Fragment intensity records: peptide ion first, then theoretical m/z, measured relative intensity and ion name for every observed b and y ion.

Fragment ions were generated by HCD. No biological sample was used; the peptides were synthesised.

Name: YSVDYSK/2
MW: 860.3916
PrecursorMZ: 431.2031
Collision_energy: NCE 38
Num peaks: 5
147.113 999 y1
234.145 445 y2
251.103 244 b2
397.208 104 y3
512.235 231 y4

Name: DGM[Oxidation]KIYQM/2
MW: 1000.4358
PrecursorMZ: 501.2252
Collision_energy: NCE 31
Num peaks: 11
150.058 999 y1
173.056 159 b2
278.117 192 y2
320.091 343 b3
362.670 26 b6^2
441.180 61 y3
448.186 342 b4
561.270 757 b5
682.359 150 y5
724.333 510 b6
852.392 111 b7

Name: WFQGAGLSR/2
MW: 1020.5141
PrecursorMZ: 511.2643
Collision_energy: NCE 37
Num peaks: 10
175.119 350 y1
262.151 107 y2
334.155 116 b2
375.235 37 y3
432.257 221 y4
462.214 25 b3
503.294 159 y5
560.315 838 y6
688.374 999 y7
835.442 664 y8

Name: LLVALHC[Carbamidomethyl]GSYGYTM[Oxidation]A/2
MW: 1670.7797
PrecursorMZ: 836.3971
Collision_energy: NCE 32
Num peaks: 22
227.175 713 b2
237.090 999 y2
326.244 237 b3
338.138 659 y3
397.281 311 b4
501.201 39 y4
510.365 86 b5
558.223 25 y5
586.300 32 b11^2
647.424 330 b6
718.356 47 b13^2
721.286 29 y6
807.455 241 b7
864.476 117 b8
951.508 264 b9
1114.571 207 b10
1162.429 69 y10
1171.593 682 b11
1334.656 357 b12
1346.550 37 y12
1435.704 81 b13
1445.619 48 y13

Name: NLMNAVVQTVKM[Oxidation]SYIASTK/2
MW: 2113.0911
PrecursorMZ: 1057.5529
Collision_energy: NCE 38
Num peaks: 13
147.113 578 y1
228.134 999 b2
248.160 366 y2
335.193 202 y3
359.175 831 b3
406.230 369 y4
473.218 133 b4
519.314 147 y5
544.255 894 b5
643.323 163 b6
682.377 107 y6
769.409 402 y7
1143.608 109 y10

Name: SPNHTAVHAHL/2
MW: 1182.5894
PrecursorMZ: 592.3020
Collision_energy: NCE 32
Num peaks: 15
185.092 170 b2
269.161 999 y2
340.198 186 y3
422.707 141 b8^2
436.194 285 b4
443.238 254 y8^2
477.257 207 y4
526.755 283 b10^2
647.362 295 y6
707.347 360 b7
748.410 444 y7
844.406 289 b8
885.469 232 y8
915.443 575 b9
999.512 199 y9

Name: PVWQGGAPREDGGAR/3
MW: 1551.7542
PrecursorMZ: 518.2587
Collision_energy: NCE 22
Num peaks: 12
197.128 198 b2
360.199 28 y4
383.208 43 b3
429.215 23 y8^2
493.244 28 y10^2
511.266 59 b4
521.755 277 y11^2
568.288 23 b5
585.784 208 y12^2
597.289 30 b11^2
678.824 999 y13^2
728.358 149 y14^2

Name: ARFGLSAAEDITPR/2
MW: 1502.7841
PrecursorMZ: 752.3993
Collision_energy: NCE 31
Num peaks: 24
175.119 171 y1
228.146 93 b2
272.172 159 y2
373.219 83 y3
375.214 17 b3
452.238 15 b9^2
486.303 983 y4
509.751 45 b10^2
601.330 140 y5
616.817 62 b12^2
632.352 17 b6
703.389 25 b7
730.373 598 y6
774.426 46 b8
801.410 103 y7
872.447 86 y8
903.468 133 b9
959.479 212 y9
1018.495 999 b10
1072.563 42 y10
1129.585 104 y11
1131.579 89 b11
1232.627 175 b12
1276.653 201 y12

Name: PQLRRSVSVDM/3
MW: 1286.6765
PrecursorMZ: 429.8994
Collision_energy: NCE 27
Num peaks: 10
150.058 182 y1
226.119 5 b2
265.085 72 y2
326.206 3 b5^2
419.256 5 b7^2
462.772 136 b8^2
512.307 177 b9^2
531.790 11 y9^2
569.820 999 b10^2
595.819 21 y10^2

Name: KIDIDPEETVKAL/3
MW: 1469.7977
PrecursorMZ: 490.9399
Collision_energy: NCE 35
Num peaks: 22
132.102 111 y1
203.139 81 y2
215.655 3 y4^2
242.186 47 b2
266.179 28 y5^2
293.166 24 b5^2
331.234 421 y3
341.692 38 b6^2
357.213 126 b3
430.302 137 y4
443.748 84 y8^2
470.297 194 b4
531.350 170 y5
585.324 999 b5
660.393 181 y6
670.359 17 b12^2
682.377 82 b6
789.435 28 y7
811.420 193 b7
886.488 13 y8
940.462 28 b8
1041.510 9 b9

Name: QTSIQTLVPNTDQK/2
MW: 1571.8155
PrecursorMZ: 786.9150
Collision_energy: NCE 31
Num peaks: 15
147.113 30 y1
230.114 70 b2
275.171 79 y2
317.146 49 b3
390.198 21 y3
430.230 58 b4
491.246 46 y4
558.288 31 b5
605.289 31 y5
702.342 999 y6
801.410 225 y7
914.494 114 y8
1015.542 200 y9
1143.600 163 y10
1256.684 45 y11

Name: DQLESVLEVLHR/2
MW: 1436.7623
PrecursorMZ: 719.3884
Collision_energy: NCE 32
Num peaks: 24
175.119 134 y1
244.093 999 b2
357.177 225 b3
383.732 7 y6^2
425.262 150 y3
433.266 7 y7^2
476.782 29 y8^2
486.219 69 b4
524.330 170 y4
541.304 26 y9^2
573.251 33 b5
597.846 54 y10^2
653.373 274 y5
661.875 10 y11^2
672.320 15 b6
766.457 448 y6
785.404 11 b7
865.525 178 y7
914.447 13 b8
952.557 511 y8
1013.515 8 b9
1081.600 395 y9
1194.684 212 y10
1263.658 3 b11

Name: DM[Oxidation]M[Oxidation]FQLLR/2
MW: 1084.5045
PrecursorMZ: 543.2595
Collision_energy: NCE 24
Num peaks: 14
175.119 458 y1
263.070 551 b2
288.203 422 y2
401.287 440 y3
410.105 323 b3
412.228 117 y6^2
485.746 324 y7^2
529.346 478 y4
557.173 113 b4
676.414 679 y5
685.232 136 b5
798.316 147 b6
823.449 999 y6
911.400 87 b7